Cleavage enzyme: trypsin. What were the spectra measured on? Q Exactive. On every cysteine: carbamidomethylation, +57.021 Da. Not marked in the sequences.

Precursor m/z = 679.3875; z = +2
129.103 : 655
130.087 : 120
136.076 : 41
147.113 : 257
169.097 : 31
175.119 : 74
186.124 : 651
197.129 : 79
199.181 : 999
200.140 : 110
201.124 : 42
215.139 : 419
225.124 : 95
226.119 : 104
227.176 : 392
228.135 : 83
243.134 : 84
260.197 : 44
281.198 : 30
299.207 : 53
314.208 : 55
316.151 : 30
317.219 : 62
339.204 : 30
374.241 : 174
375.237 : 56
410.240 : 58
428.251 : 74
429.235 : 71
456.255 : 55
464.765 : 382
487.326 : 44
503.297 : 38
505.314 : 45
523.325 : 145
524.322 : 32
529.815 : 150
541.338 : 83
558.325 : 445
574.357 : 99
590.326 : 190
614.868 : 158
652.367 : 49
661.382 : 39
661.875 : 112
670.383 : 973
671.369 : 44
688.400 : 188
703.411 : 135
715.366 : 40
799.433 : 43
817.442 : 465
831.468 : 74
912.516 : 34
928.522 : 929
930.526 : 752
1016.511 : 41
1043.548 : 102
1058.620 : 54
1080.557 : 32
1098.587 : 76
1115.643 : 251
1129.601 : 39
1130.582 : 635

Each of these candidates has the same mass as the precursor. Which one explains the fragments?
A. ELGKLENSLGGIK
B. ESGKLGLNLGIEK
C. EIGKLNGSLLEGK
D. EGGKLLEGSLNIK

Option A: ELGKLENSLGGIK. b and y ions with a match: 19 for A, 4 for B, 14 for C and 7 for D.

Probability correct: 99%
Peak annotations: [(670.38, "b6+"), (930.53, "y9+"), (129.10, "y1-H2O+"), (186.12, "int. GK"), (817.44, "y8+"), (558.33, "y11++"), (215.14, "a2+"), (147.11, "y1+"), (1115.64, "y11+"), (688.40, "y7+"), (374.24, "y4+"), (614.87, "y12++"), (529.82, "y10++"), (523.33, "b5-H2O+"), (130.09, "y1-NH3+"), (574.36, "y6+"), (225.12, "b2-H2O+"), (243.13, "b2+"), (541.34, "b5+"), (228.14, "int. LGG"), (1098.59, "b11+"), (428.25, "b4+"), (317.22, "y3+"), (410.24, "b4-H2O+"), (375.24, "y4+ 13C"), (1058.62, "y10+"), (299.21, "y3-H2O+"), (652.37, "b6-H2O+"), (487.33, "y5+"), (671.37, "y7-NH3+"), (260.20, "y2+"), (799.43, "y8-H2O+"), (201.12, "int. SL"), (912.52, "y9-H2O+"), (524.32, "b5-H2O+ 13C")]